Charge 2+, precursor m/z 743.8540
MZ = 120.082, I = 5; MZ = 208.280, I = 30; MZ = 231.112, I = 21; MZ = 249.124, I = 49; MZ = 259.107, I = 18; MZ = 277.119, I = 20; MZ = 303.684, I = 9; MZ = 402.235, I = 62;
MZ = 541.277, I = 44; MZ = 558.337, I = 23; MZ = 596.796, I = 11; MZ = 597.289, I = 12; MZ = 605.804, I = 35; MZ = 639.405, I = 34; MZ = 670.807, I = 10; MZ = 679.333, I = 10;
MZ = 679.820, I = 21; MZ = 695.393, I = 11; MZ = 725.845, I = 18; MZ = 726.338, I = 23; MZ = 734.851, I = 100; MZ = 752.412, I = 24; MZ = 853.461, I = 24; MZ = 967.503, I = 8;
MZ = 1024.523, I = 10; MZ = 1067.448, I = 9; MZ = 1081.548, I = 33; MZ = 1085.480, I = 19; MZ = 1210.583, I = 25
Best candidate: EFEGGNTGHRPGTK (0.99)
Modified residues: none | Chemical formula: C62H95N21O22 | Calculated mass: 1485.6961 Da | Precursor mass error: -1.8 ppm | Explained intensity: 78% | Observed mass: 1485.693 Da
What each peak is: immonium F at 120.08, a2+ at 249.12, b2-H2O+ at 259.11, b2+ at 277.12, y4+ at 402.24, y11++ at 541.28, y5+ at 558.34, y12-H2O++ at 596.80, y12-NH3++ at 597.29, y12++ at 605.80, b13++ at 670.81, y13++ at 679.33, y6+ at 695.39, precursor-H2O++ at 734.85, y7+ at 752.41, y8+ at 853.46, y9+ at 967.50, y10+ at 1024.52, b10-H2O+ at 1067.45, y11+ at 1081.55, b10+ at 1085.48, y12+ at 1210.58

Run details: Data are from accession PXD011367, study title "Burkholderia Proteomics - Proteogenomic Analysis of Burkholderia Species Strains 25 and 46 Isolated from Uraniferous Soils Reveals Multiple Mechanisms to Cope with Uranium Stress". Species: Burkholderia sp. H5.7(2011). Sample details: strain: SRS-46; genome: SAMN08567954; material: cells; treatment: untreated (no uranium); dose: 0 µM uranium; time: 1 day; medium: 4 M medium with 0.04% yeast extract. Digested with trypsin. The instrument was Q Exactive.